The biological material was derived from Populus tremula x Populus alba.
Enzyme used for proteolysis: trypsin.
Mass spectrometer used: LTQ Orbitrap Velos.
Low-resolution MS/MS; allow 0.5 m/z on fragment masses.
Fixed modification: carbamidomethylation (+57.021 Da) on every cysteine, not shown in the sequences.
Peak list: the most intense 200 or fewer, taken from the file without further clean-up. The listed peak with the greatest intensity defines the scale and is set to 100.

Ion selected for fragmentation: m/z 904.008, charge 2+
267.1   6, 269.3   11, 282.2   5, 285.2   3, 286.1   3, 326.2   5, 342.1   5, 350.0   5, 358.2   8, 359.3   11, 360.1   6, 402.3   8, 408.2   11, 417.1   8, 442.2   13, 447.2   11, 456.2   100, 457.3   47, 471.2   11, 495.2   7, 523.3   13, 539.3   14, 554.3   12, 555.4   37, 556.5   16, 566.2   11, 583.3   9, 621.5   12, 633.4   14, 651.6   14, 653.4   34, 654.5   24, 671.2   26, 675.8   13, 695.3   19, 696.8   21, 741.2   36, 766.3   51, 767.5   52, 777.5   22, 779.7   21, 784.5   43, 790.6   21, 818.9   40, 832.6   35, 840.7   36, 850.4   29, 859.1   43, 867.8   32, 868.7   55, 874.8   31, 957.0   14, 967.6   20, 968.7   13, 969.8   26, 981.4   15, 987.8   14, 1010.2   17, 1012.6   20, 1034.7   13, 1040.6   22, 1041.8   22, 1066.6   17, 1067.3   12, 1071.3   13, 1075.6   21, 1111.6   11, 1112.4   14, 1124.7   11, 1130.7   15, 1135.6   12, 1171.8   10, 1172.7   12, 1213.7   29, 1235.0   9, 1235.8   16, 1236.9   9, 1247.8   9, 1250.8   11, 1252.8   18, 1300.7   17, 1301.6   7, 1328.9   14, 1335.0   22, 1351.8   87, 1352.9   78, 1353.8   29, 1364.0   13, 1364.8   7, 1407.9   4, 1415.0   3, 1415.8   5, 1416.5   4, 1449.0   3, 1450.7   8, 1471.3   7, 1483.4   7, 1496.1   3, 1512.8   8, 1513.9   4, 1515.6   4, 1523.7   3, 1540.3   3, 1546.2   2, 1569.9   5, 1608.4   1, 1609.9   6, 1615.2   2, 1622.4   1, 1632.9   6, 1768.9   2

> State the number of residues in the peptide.
Length: 18 residues.

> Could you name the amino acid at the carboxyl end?
R = arginine.

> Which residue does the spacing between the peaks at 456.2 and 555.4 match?
Here the gap is 99.2, a match for valine (V) with its residue mass of 99.1.

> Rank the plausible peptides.
AQIAQALAAEVSVVPPSR
How sure: 0.99

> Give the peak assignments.
285.2 is a3 | 342.1 is y3-NH3 | 359.3 is y3 | 456.2 is y4 | 495.2 is b5-NH3 | 555.4 is y5 | 566.2 is b6-NH3 | 583.3 is b6 | 741.2 is y7 | 767.5 is b8 | 840.7 is y8 | 868.7 is y17^2 | 967.6 is b10 | 968.7 is b10 isotope | 969.8 is y9 | 1040.6 is y10 | 1066.6 is b11 | 1111.6 is y11 | 1135.6 is b12-H2O | 1235.8 is b13-NH3 | 1236.9 is b13-NH3 isotope | 1252.8 is b13 | 1351.8 is b14 | 1352.9 is b14 isotope | 1449.0 is b15 | 1632.9 is b17

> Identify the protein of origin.
WD40 repeat-containing protein SMU1 (POPTR_011G156900, B9I0X0, Populus trichocarpa), residues 142 to 159 (shared; other genes: 1).

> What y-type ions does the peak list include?
y3, y4, y5, y7, y8, y9, y10, y11 and y17.

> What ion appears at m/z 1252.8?
m/z 1252.8 is b13: the first 13 residues (AQIAQALAAEVSV), charge 1+.

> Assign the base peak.
Peak at m/z 456.2, assigned y4: the last 4 residues (PPSR), charge 1+.